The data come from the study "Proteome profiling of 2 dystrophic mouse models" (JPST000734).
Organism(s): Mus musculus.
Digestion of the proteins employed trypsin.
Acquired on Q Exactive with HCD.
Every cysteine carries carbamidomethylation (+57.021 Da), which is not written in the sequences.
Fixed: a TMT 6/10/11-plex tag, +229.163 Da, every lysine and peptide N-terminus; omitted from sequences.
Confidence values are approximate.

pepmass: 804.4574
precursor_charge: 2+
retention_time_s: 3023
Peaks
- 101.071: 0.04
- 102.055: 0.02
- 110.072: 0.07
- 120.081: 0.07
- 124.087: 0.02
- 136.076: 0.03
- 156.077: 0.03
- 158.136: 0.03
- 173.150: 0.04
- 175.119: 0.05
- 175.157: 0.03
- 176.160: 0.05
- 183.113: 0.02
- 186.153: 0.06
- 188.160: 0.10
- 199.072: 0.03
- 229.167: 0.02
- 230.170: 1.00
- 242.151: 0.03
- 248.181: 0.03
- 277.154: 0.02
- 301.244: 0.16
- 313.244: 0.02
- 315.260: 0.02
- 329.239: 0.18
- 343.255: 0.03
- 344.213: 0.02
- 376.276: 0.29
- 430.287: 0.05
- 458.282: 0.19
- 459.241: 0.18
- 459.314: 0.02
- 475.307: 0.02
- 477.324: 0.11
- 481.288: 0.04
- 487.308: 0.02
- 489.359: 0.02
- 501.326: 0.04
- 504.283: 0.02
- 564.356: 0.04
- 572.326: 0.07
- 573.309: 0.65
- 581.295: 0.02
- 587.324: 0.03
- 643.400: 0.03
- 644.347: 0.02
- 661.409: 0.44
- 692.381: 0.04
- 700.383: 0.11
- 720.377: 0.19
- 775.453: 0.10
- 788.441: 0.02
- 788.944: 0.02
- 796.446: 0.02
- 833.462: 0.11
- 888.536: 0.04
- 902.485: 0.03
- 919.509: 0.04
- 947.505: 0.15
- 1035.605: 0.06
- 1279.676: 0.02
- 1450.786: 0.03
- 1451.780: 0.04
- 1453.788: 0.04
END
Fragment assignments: 230.170 = whole tag, 573.309 = b3, 661.409 = y4, 376.276 = y1, 458.282 = b2, 720.377 = b4, 329.239 = b1, 301.244 = a1, 947.505 = b6, 477.324 = y2, 833.462 = b5, 775.453 = y5, 120.081 = imm F, 1035.605 = y7, 430.287 = a2, 564.356 = y3, 692.381 = a4, 888.536 = y6, 919.509 = a6, 643.400 = y4-H2O, 1279.676 = y9, 102.055 = imm E, 459.314 = y2-H2O
Peptide candidates:
#1 VEDFLNPSTK - 99%
Modified residues: only the fixed ones
Theoretical neutral mass: 1606.8972 Da
Mass error: +1.9 ppm
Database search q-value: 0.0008
From protein: EEF1A lysine methyltransferase 2 (Eef1akmt2, Q9D853)
Precursor neutral mass: 1606.900 Da
Residues the ladder does not order: none